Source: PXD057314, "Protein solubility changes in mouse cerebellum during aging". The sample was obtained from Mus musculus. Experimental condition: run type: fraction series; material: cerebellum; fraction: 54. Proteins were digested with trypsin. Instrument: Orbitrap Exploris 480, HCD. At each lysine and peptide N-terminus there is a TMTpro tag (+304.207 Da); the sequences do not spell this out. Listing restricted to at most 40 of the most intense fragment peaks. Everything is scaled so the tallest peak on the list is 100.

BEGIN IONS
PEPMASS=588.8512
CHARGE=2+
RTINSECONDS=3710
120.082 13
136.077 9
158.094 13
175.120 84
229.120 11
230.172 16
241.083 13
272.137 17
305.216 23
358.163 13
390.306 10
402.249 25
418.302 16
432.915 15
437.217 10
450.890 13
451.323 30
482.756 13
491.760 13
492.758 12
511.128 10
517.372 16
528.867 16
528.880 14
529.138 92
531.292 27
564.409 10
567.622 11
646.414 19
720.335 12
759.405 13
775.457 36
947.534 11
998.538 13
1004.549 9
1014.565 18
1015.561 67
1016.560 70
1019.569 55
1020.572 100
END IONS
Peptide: IVEEINR (tentative, 50%); or LVEEINR (tentative, 50%)
Measured neutral mass: 1175.688 Da
Annotation (first sequence): {"175.120": "y1", "402.249": "y3", "531.292": "y4", "759.405": "y6", "418.302": "b1", "517.372": "b2", "646.414": "b3", "775.457": "b4", "158.094": "y1-NH3", "272.137": "y2-NH3", "390.306": "a1", "358.163": "int VEE", "305.216": "whole tag"}